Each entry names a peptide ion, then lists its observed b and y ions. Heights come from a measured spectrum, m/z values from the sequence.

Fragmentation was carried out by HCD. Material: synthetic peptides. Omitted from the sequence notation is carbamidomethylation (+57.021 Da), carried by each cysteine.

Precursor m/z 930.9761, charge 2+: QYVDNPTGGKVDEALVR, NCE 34
#1 175.119,41 [y1]
#2 292.129,22 [b2]
#3 391.198,9 [b3]
#4 458.309,9 [y4]
#5 572.820,7 [y11²⁺]
#6 587.351,30 [y5]
#7 621.346,29 [y12²⁺]
#8 678.367,10 [y13²⁺]
#9 702.378,7 [y6]
#10 801.446,23 [y7]
#11 986.563,20 [y9]
#12 1043.584,42 [y10]
#13 1144.632,22 [y11]
#14 1241.685,100 [y12]
#15 1355.728,20 [y13]
#16 1470.755,21 [y14]

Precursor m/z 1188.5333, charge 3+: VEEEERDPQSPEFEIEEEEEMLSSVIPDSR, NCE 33
#1 175.119,7 [y1]
#2 229.118,5 [b2]
#3 262.151,75 [y2]
#4 474.231,100 [y4]
#5 587.315,36 [y5]
#6 686.383,17 [y6]
#7 772.347,8 [b6]
#8 773.415,17 [y7]
#9 860.447,42 [y8]
#10 887.374,23 [b7]
#11 973.531,18 [y9]
#12 1104.572,17 [y10]
#13 1112.485,18 [b9]
#14 1199.517,30 [b10]
#15 1233.614,11 [y11]
#16 1362.657,9 [y12]
#17 1425.613,10 [b12]
#18 1572.681,6 [b13]
#19 1701.724,7 [b14]

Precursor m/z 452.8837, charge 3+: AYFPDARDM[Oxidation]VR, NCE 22
#1 175.119,1 [y1]
#2 235.108,17 [b2]
#3 382.198,16 [y6²⁺]
#4 421.223,1 [y3]
#5 439.711,3 [y7²⁺]
#6 488.237,62 [y8²⁺]
#7 561.772,100 [y9²⁺]
#8 643.303,11 [y10²⁺]

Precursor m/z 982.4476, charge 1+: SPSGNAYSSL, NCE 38
#1 132.102,7 [y1]
#2 185.092,100 [b2]
#3 219.134,21 [y2]
#4 272.124,24 [b3]
#5 306.166,5 [y3]
#6 329.146,24 [b4]
#7 443.188,65 [b5]
#8 514.226,75 [b6]
#9 677.289,6 [b7]

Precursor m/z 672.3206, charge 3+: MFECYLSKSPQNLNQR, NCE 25
#1 175.119,1 [y1]
#2 279.116,32 [b2]
#3 408.159,16 [b3]
#4 417.220,9 [y3]
#5 435.233,22 [y7²⁺]
#6 478.749,6 [y8²⁺]
#7 530.305,4 [y4]
#8 542.797,10 [y9²⁺]
#9 568.189,5 [b4]
#10 573.752,2 [b9²⁺]
#11 586.313,40 [y10²⁺]
#12 642.855,36 [y11²⁺]
#13 644.347,15 [y5]
#14 724.386,44 [y12²⁺]
#15 731.253,5 [b5]
#16 772.406,5 [y6]
#17 804.402,65 [y13²⁺]
#18 844.337,7 [b6]
#19 868.923,100 [y14²⁺]
#20 942.457,38 [y15²⁺]
#21 956.491,11 [y8]
#22 1146.496,8 [b9]

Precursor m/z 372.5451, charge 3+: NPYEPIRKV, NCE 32
#1 118.086,25 [y1]
#2 246.181,7 [y2]
#3 258.187,2 [y4²⁺]
#4 306.713,84 [y5²⁺]
#5 371.235,2 [y6²⁺]
#6 402.282,33 [y3]
#7 515.366,34 [y4]
#8 612.419,100 [y5]
#9 741.462,19 [y6]
#10 904.525,18 [y7]

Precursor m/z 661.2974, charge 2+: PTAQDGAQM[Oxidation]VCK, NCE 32
#1 147.113,40 [y1]
#2 199.108,97 [b2]
#3 270.145,40 [b3]
#4 307.143,100 [y2]
#5 398.203,46 [b4]
#6 406.212,26 [y3]
#7 513.230,54 [b5]
#8 526.729,11 [y9²⁺]
#9 553.247,31 [y4]
#10 641.289,11 [b7]
#11 681.306,18 [y5]
#12 752.343,15 [y6]
#13 769.348,21 [b8]
#14 809.364,74 [y7]
#15 924.391,93 [y8]
#16 1015.451,13 [b10]
#17 1052.450,30 [y9]
#18 1123.487,91 [y10]
#19 1224.535,31 [y11]